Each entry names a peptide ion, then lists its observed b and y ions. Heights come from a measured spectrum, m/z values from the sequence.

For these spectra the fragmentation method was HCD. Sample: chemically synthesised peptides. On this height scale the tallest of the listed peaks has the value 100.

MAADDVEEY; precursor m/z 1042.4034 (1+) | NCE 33
#1 182.081	30 y1
#2 203.085	93 b2
#3 274.122	48 b3
#4 311.124	4 y2
#5 389.149	59 b4
#6 440.166	6 y3
#7 504.176	100 b5
#8 539.235	3 y4
#9 603.244	16 b6
#10 732.287	5 b7
#11 861.329	1 b8

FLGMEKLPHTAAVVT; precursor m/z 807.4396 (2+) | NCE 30
#1 120.066	4 y1
#2 219.134	6 y2
#3 261.160	17 b2
#4 318.181	17 b3
#5 527.281	7 b9^2
#6 577.805	14 b10^2
#7 613.324	33 b11^2
#8 648.842	100 b12^2
#9 677.363	3 y13^2
#10 698.383	38 y7
#11 706.359	3 b6
#12 733.905	3 y14^2
#13 747.911	9 b14^2
#14 795.436	5 y8
#15 819.443	12 b7
#16 908.520	2 y9
#17 916.496	5 b8
#18 1053.555	4 b9
#19 1154.603	2 b10
#20 1225.640	1 b11
#21 1296.677	3 b12
#22 1353.719	5 y13
#23 1395.745	2 b13

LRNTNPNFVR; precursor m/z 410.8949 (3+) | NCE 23
#1 175.119	4 y1
#2 243.145	1 b4^2
#3 270.192	1 b2
#4 274.187	7 y2
#5 300.167	12 b5^2
#6 316.679	100 y5^2
#7 348.693	3 b6^2
#8 384.235	3 b3
#9 405.714	1 b7^2
#10 421.256	27 y3
#11 479.249	1 b8^2
#12 485.283	17 b4
#13 535.299	19 y4
#14 599.326	57 b5
#15 632.352	34 y5

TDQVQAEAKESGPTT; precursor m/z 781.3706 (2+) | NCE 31
#1 120.066	8 y1
#2 217.082	76 b2
#3 221.113	2 y2
#4 318.166	17 y3
#5 345.140	100 b3
#6 375.187	4 y4
#7 444.209	37 b4
#8 462.219	4 y5
#9 550.765	4 b10^2
#10 572.267	7 b5
#11 591.262	6 y6
#12 643.305	7 b6
#13 671.318	5 b13^2
#14 719.357	19 y7
#15 790.394	26 y8
#16 843.384	6 b8
#17 919.437	28 y9
#18 990.474	48 y10
#19 1100.522	12 b10
#20 1118.532	32 y11
#21 1187.554	4 b11
#22 1217.601	14 y12
#23 1244.575	3 b12

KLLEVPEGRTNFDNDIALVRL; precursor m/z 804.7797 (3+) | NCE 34
#1 132.102	5 y1
#2 242.186	14 b2
#3 288.203	7 y2
#4 355.270	12 b3
#5 387.271	4 y3
#6 484.313	8 b4
#7 500.355	4 y4
#8 571.393	17 y5
#9 583.381	14 b5
#10 684.477	37 y6
#11 802.431	24 y14^2
#12 913.547	22 y8
#13 915.479	100 y16^2
#14 956.992	3 b17^2
#15 965.013	39 y17^2
#16 1028.573	4 y9
#17 1029.534	50 y18^2
#18 1086.076	71 y19^2
#19 1142.618	32 y20^2
#20 1175.642	3 y10
#21 1390.733	4 y12

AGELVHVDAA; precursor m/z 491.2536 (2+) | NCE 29
#1 129.066	100 b2
#2 161.092	53 y2
#3 258.108	83 b3
#4 371.193	23 b4
#5 411.211	37 b8^2
#6 512.246	72 y5
#7 607.320	32 b6
#8 611.315	58 y6
#9 706.388	19 b7
#10 724.399	56 y7
#11 821.415	89 b8
#12 853.441	34 y8
#13 892.452	56 b9
#14 910.463	69 y9

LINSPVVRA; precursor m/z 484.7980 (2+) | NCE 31
#1 227.175	16 b2
#2 246.156	2 y2
#3 271.176	6 y5^2
#4 341.218	5 b3
#5 345.224	1 y3
#6 428.250	2 b4
#7 444.293	2 y4
#8 541.346	34 y5
#9 628.378	22 y6
#10 742.421	100 y7
#11 855.505	9 y8

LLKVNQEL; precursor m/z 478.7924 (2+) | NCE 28
#1 132.102	55 y1
#2 227.175	48 b2
#3 261.145	8 y2
#4 284.694	2 b5^2
#5 348.724	24 b6^2
#6 355.270	7 b3
#7 389.203	5 y3
#8 413.245	22 b7^2
#9 454.339	18 b4
#10 503.246	6 y4
#11 568.382	15 b5
#12 602.314	3 y5
#13 696.440	41 b6
#14 730.409	100 y6
#15 825.483	33 b7
#16 843.493	34 y7

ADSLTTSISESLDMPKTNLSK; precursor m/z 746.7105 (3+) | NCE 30
#1 147.113	17 y1
#2 187.071	23 b2
#3 234.145	15 y2
#4 274.103	50 b3
#5 387.187	5 b4
#6 394.237	5 y7^2
#7 488.235	7 b5
#8 562.320	8 y5
#9 617.329	7 y11^2
#10 676.315	5 b7
#11 681.850	8 y12^2
#12 725.366	48 y13^2
#13 781.908	27 y14^2
#14 787.467	40 y7
#15 825.424	48 y15^2
#16 875.948	58 y16^2
#17 918.508	27 y8
#18 926.472	100 y17^2
#19 983.014	13 y18^2
#20 1026.530	13 y19^2
#21 1033.535	23 y9
#22 1146.619	10 y10
#23 1233.651	20 y11
#24 1362.693	5 y12
#25 1449.725	17 y13

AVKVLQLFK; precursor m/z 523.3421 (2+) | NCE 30
#1 147.113	26 y1
#2 171.113	16 b2
#3 294.181	16 y2
#4 299.208	6 b3
#5 320.213	2 b6^2
#6 398.276	16 b4
#7 407.265	9 y3
#8 438.289	100 y7^2
#9 487.823	15 y8^2
#10 511.360	4 b5
#11 535.324	9 y4
#12 639.419	5 b6
#13 648.408	41 y5
#14 747.476	60 y6
#15 752.503	8 b7
#16 875.571	51 y7
#17 899.571	5 b8